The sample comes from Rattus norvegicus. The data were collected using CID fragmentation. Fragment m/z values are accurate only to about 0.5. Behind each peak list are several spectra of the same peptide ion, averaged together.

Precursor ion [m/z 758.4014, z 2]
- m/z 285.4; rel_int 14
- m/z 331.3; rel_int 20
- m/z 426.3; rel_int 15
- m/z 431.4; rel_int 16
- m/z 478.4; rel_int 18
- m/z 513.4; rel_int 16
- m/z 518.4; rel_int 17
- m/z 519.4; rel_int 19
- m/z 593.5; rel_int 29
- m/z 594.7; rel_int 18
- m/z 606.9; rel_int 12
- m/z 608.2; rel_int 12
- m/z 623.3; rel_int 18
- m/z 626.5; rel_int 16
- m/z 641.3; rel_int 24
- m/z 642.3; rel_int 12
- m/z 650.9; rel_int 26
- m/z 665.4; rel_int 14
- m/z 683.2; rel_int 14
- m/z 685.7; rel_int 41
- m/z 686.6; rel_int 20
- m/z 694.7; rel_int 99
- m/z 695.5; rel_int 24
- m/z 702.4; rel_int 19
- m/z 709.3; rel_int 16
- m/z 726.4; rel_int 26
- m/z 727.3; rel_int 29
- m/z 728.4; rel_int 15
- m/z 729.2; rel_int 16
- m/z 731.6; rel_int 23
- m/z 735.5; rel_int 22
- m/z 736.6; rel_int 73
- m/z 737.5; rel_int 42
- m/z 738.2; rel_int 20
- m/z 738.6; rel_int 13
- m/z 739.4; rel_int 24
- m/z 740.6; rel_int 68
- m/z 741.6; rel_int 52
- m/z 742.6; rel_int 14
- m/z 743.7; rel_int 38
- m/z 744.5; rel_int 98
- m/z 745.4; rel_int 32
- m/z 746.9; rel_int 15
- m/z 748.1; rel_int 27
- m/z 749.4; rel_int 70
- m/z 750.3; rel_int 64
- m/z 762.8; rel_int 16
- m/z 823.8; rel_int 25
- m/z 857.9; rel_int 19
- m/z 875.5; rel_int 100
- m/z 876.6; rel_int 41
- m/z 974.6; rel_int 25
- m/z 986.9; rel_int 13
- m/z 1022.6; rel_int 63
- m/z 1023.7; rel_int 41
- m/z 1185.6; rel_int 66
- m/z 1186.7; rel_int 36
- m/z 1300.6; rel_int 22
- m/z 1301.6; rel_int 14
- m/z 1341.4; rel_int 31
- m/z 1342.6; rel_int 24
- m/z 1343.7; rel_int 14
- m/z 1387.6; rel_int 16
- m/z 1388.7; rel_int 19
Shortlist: {"KSDYFLPFSAGKR": "50%", "KSDYFIPFSAGKR": "50%"}
Leucine and isoleucine cannot be told apart here.
Fragment matches (first sequence):
431.4  y4
518.4  y5
665.4  y6
875.5  y8
1022.6  y9
1185.6  y10
593.5  y10^2+
1300.6  y11
650.9  y11^2+
1387.6  y12
694.7  y12^2+
331.3  b3
641.3  b5
426.3  b7^2+
623.3  b5-H2O
749.4  parent-H2O^2+
642.3  b5 isotope
876.6  y8 isotope
1023.7  y9 isotope
1186.7  y10 isotope
1301.6  y11 isotope